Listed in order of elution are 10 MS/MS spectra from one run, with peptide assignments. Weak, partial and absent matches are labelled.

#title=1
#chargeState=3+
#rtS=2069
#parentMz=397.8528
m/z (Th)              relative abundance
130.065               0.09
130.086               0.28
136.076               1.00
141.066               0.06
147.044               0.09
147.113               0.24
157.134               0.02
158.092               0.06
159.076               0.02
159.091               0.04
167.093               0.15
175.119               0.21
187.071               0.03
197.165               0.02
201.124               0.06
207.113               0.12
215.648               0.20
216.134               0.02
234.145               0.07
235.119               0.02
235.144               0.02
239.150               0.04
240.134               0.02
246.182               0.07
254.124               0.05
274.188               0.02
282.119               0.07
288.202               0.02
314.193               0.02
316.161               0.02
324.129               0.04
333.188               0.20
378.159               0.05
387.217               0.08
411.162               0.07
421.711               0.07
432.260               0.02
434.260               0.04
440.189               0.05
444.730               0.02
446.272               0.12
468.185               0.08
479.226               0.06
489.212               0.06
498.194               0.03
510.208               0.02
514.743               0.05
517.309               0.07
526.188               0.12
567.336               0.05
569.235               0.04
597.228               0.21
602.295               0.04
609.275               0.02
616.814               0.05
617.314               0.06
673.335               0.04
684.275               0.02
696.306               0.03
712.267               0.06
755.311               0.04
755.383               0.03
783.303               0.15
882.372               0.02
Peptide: YADSH(+57.02)EWVK 65% / YADSHE(+57.02)WVK 5% / other 30%
Assignments under the best match: 130.086 (y1-NH3); 136.076 (Y immonium); 147.113 (y1); 159.091 (W immonium); 207.113 (a2); 246.182 (y2); 411.162 (internal SH(+57.02)E); 421.711 (y6(2+)); 432.260 (y3); 468.185 (internal ADSH(+57.02)); 479.226 (y7(2+)); 510.208 (internal H(+57.02)EW); 514.743 (y8(2+)); 526.188 (internal DSH(+57.02)E); 609.275 (internal H(+57.02)EWV); 755.383 (y5)

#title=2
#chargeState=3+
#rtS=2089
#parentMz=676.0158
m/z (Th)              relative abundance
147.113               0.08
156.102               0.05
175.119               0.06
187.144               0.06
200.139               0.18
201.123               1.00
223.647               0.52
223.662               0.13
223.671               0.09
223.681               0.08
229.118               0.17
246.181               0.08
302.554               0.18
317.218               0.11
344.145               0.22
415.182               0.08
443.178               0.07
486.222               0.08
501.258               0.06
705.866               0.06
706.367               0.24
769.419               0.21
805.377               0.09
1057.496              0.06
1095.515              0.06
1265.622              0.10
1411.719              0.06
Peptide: DIDAAKPTEDAKSEHVAVK at M+2 99%
Elemental formula: C86H142N24O32; Source protein: Membrane steroid-binding protein 1 (KK1_007581, A0A151U6J7); Stretches of unproven order: D1-I2, P7-K12, S13-V16
Assignments: 147.113 (y1); 200.139 (internal AK); 201.123 (a2); 229.118 (b2); 246.181 (y2); 317.218 (y3); 344.145 (b3); 415.182 (b4); 443.178 (internal PTED); 486.222 (b5); 705.866 (y13(2+)); 706.367 (y13(2+) 13C); 769.419 (y7)

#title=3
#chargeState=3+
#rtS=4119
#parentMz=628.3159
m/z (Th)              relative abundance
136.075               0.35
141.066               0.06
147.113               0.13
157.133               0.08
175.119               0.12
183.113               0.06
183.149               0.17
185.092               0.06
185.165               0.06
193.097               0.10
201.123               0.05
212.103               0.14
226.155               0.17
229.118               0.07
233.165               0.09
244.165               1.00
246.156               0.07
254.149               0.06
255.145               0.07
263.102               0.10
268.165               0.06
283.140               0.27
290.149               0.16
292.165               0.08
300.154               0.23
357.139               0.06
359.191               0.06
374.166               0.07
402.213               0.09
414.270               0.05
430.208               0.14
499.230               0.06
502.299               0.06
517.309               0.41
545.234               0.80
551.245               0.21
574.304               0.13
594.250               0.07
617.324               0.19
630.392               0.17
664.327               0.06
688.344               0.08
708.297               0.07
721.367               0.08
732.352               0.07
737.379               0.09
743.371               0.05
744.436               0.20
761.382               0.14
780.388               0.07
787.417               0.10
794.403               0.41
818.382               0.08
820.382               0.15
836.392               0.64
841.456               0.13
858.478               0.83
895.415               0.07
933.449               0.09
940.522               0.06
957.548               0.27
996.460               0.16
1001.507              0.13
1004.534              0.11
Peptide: KYPGGAFDPLGYSK(+43.01)DPK 90%
Elemental formula: C87H127N21O26; Precursor error: -0.1 ppm; Source protein: Chlorophyll a-b binding protein, chloroplastic (KK1_011501, A0A151TDY2); Stretches of unproven order: K1-Y2, P3-F7, L10-G11, S13-K14
Assignments: 136.075 (Y immonium); 147.113 (y1); 212.103 (internal PGG); 226.155 (y2-H2O); 244.165 (y2); 268.165 (internal PLG); 283.140 (internal PGGA); 292.165 (b2); 359.191 (y3); 374.166 (internal SK(+43.01)D); 430.208 (internal PGGAF); 545.234 (internal PGGAFD); 617.324 (y5); 721.367 (b7); 780.388 (y6); 818.382 (b8-H2O); 836.392 (b8); 933.449 (b9)

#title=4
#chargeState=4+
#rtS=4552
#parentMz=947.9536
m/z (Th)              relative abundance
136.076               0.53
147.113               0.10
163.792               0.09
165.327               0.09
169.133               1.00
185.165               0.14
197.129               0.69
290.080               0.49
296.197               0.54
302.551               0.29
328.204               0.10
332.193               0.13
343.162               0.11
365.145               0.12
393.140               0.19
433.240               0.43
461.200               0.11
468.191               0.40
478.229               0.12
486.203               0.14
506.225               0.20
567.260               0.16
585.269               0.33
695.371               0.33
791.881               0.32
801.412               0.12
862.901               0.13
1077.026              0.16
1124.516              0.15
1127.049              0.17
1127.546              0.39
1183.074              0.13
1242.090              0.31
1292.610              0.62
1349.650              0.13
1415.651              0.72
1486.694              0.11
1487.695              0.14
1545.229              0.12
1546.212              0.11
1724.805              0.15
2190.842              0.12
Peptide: EC(+57.02)PVVIGGDYITTETGTGLVHTAPGHGQEDYVTGQK at M+2 90%
Elemental formula: C163H252N44O58S; Source protein: isoleucine--tRNA ligase (KK1_004387, A0A151STI8); Stretches of unproven order: E1-C2, P3-V4, G7-I11, T13-E14, T15-V20, H21-T22, P24-H26, G27-D30, Y31-V32, G34-Q35
Assignments: 136.076 (Y immonium); 147.113 (y1); 169.133 (internal PV-CO); 197.129 (internal PV); 290.080 (b2); 296.197 (internal PVV); 332.193 (y3); 343.162 (internal IGGD); 393.140 (internal GGDY); 433.240 (y4); 468.191 (b4-H2O); 486.203 (b4); 567.260 (b5-H2O); 585.269 (b5); 695.371 (y6); 862.901 (y16(2+)); 1124.516 (y10); 1127.049 (y22(2+)); 1127.546 (y22(2+) 13C); 1242.090 (y24(2+)); 1292.610 (y25(2+)); 1415.651 (y13); 1486.694 (y14); 1487.695 (y14 13C); 1545.229 (y30(2+)); 1724.805 (y16)

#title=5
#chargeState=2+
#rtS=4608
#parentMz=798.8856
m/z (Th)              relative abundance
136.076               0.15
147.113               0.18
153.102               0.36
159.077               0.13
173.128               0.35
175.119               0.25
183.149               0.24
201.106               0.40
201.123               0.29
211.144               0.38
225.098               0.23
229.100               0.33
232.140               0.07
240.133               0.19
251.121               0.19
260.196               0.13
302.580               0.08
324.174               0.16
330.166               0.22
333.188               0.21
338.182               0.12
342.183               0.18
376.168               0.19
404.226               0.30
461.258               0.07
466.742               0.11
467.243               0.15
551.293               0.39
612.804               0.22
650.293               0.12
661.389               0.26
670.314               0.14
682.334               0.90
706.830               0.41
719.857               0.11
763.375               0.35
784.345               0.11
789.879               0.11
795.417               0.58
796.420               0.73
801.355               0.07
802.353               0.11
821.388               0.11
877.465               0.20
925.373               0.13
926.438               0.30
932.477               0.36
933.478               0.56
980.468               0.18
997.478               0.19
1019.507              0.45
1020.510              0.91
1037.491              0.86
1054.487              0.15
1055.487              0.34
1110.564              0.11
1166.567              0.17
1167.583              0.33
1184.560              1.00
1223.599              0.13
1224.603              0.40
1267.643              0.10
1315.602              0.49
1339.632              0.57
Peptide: GTVDGFSHIMFATGR at M+1 99%
Elemental formula: C70H106N20O21S; Source protein: Glutathione reductase (KK1_029054, A0A151S302); Stretches of unproven order: G1-T2, V3-D4
Assignments: 159.077 (b2); 175.119 (y1); 232.140 (y2); 240.133 (b3-H2O); 333.188 (y3); 338.182 (internal SHI); 404.226 (y4); 466.742 (y8(2+)); 467.243 (y8(2+) 13C); 551.293 (y5); 682.334 (y6); 789.879 (precursor-NH3(2+)); 795.417 (y7); 796.420 (y7 13C); 801.355 (b8); 802.353 (b8 13C); 932.477 (y8); 933.478 (y8 13C); 1019.507 (y9); 1020.510 (y9 13C); 1166.567 (y10); 1223.599 (y11); 1224.603 (y11 13C)

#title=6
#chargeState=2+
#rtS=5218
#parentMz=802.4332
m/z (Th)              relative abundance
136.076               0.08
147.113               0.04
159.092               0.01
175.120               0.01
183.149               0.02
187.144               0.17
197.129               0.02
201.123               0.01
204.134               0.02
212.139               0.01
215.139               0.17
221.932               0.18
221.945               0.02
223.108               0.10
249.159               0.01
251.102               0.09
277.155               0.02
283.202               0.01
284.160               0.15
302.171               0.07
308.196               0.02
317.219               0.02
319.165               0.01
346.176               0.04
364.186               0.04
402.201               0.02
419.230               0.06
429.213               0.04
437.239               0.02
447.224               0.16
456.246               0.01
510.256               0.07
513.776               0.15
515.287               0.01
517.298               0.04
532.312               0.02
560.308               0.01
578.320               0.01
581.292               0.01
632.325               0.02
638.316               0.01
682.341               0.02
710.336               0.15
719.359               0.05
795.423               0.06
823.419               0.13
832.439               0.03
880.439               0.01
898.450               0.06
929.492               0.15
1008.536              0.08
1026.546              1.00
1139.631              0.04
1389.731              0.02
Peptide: TLSYLPPLSDAELGK 99%
Elemental formula: C73H118N16O24; Precursor error: +0.8 ppm; Source protein: Ribulose bisphosphate carboxylase small subunit, chloroplastic (RBCS, A0A151T097); Stretches of unproven order: T1-L2, A11-E12
Assignments: 136.076 (Y immonium); 147.113 (y1); 187.144 (a2); 197.129 (b2-H2O); 201.123 (internal LS); 204.134 (y2); 215.139 (b2); 223.108 (internal SY-CO); 249.159 (internal YL-CO); 251.102 (internal SY); 277.155 (internal YL); 284.160 (b3-H2O); 302.171 (b3); 308.196 (internal LPP); 317.219 (y3); 346.176 (internal LSY-H2O); 364.186 (internal LSY); 447.224 (b4-H2O); 456.246 (y9-H2O(2+)); 510.256 (internal PPLSD); 513.776 (y10(2+)); 517.298 (y5); 560.308 (b5-H2O); 578.320 (b5); 581.292 (internal PPLSDA); 632.325 (y6); 719.359 (y7); 832.439 (y8); 929.492 (y9); 1008.536 (y10-H2O); 1026.546 (y10); 1139.631 (y11); 1389.731 (y13)

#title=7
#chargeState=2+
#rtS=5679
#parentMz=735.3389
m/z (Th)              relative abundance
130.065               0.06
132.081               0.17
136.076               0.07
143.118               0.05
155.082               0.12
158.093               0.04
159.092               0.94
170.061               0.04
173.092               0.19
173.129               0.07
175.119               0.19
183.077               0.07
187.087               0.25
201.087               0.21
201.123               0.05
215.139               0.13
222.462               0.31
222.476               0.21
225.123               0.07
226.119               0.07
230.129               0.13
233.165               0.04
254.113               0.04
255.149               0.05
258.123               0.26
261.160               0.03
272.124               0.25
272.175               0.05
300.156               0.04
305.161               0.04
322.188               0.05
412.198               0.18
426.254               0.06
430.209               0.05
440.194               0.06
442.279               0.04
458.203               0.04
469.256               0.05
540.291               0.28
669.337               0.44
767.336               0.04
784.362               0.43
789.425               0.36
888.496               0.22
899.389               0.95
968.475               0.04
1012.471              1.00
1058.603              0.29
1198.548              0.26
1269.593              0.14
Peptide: E(+14.02)GAWLDDEAFFR 90%
Elemental formula: C68H92N16O21; Precursor error: +0.6 ppm; Source protein: Acetyl-CoA carboxylase (KK1_025241, A0A151SDE1); Stretches of unproven order: E1-G2
Assignments: 158.093 (y1-NH3); 159.092 (W immonium); 173.092 (a2); 175.119 (y1); 183.077 (b2-H2O); 201.087 (b2); 230.129 (internal AW-CO); 254.113 (b3-H2O); 258.123 (internal AW); 272.124 (b3); 305.161 (y2-NH3); 322.188 (y2); 430.209 (a4); 440.194 (b4-H2O); 458.203 (b4); 469.256 (y3); 540.291 (y4); 669.337 (y5); 767.336 (y6-NH3); 784.362 (y6); 899.389 (y7); 1012.471 (y8); 1198.548 (y9); 1269.593 (y10)

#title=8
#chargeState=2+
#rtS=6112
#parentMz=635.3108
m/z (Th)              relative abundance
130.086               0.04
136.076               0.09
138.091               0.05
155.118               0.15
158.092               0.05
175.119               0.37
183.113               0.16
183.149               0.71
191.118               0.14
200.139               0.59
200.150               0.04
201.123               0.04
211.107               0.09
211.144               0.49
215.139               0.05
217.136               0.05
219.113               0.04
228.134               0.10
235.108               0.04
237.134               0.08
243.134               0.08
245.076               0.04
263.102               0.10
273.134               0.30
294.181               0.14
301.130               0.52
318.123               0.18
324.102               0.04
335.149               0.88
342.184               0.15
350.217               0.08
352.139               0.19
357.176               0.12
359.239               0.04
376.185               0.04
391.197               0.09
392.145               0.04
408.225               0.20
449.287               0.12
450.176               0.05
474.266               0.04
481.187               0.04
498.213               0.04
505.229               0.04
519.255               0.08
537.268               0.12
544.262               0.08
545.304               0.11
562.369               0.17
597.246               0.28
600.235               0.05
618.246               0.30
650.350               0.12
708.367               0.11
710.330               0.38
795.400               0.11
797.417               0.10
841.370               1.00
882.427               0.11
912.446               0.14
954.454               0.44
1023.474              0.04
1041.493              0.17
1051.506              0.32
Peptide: NLEDFLENFK at M+1 99%
Elemental formula: C58H85N13O19; Source protein: Protein kinase domain-containing protein (KK1_005003, A0A151TZG7); Stretches of unproven order: N1-L2, F9-K10
Assignments: 130.086 (y1-NH3); 200.139 (a2); 211.107 (b2-NH3); 228.134 (b2); 294.181 (y2); 357.176 (b3); 391.197 (y3-NH3); 408.225 (y3); 519.255 (y4-H2O); 537.268 (y4); 650.350 (y5); 797.417 (y6); 912.446 (y7); 1023.474 (y8-H2O); 1041.493 (y8)

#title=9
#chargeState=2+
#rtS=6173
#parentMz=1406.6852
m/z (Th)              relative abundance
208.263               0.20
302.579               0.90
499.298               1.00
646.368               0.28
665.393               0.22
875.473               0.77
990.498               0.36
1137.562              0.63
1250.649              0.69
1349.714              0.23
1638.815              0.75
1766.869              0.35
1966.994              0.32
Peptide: ATNTDTLESLQSSDVLFDQTFPINR 90%
Elemental formula: C121H190N32O45; Precursor error: -0.2 ppm; Source protein: alpha-amylase (KK1_014835, A0A151SX92); Stretches of unproven order: A1-E8, S9-L10, S12-D14, Q19-T20, P22-R25
Assignments: 499.298 (y4); 646.368 (y5); 875.473 (y7); 990.498 (y8); 1137.562 (y9); 1250.649 (y10); 1349.714 (y11); 1638.815 (y14); 1766.869 (y15); 1966.994 (y17)

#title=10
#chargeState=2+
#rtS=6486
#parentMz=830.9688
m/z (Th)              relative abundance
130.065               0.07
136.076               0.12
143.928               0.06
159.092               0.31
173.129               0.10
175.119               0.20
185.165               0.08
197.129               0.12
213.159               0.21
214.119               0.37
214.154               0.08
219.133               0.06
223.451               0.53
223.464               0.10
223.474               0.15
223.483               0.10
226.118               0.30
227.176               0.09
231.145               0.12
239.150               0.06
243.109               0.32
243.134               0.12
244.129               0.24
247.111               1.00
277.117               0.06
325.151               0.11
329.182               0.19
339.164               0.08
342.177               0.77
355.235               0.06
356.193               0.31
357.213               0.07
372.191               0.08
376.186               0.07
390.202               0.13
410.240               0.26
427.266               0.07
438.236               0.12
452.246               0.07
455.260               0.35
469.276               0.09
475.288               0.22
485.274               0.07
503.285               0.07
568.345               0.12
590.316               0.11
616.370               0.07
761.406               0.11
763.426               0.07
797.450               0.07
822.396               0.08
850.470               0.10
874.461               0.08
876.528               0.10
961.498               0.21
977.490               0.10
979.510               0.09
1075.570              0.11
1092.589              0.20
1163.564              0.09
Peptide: VNQLIIEFLDKQSI at M+1 99%
Elemental formula: C76H126N18O23; Source protein: Epoxide hydrolase 2 (KK1_031461, A0A151RWH1); Stretches of unproven order: V1-N2, F8-L9, K11-Q12, S13-I14
Assignments: 214.119 (b2); 219.133 (y2); 325.151 (b3-NH3); 329.182 (y3-H2O); 342.177 (b3); 355.235 (internal QLI); 356.193 (internal NQL); 357.213 (internal LDK); 372.191 (internal IEF-H2O); 376.186 (internal FLD); 390.202 (internal IEF); 427.266 (a4); 438.236 (b4-NH3); 455.260 (b4); 469.276 (internal NQLI); 475.288 (y4); 485.274 (internal LDKQ); 503.285 (internal IIEF); 568.345 (b5); 590.316 (y5); 850.470 (y7); 961.498 (y8-H2O); 979.510 (y8); 1075.570 (y9-NH3); 1092.589 (y9)

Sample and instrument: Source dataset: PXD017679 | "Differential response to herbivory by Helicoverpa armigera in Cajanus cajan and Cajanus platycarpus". Sampled organism(s): Cajanus cajan. Sample conditions: material: leaf. For digestion, trypsin was used. Spectra from Q Exactive HF.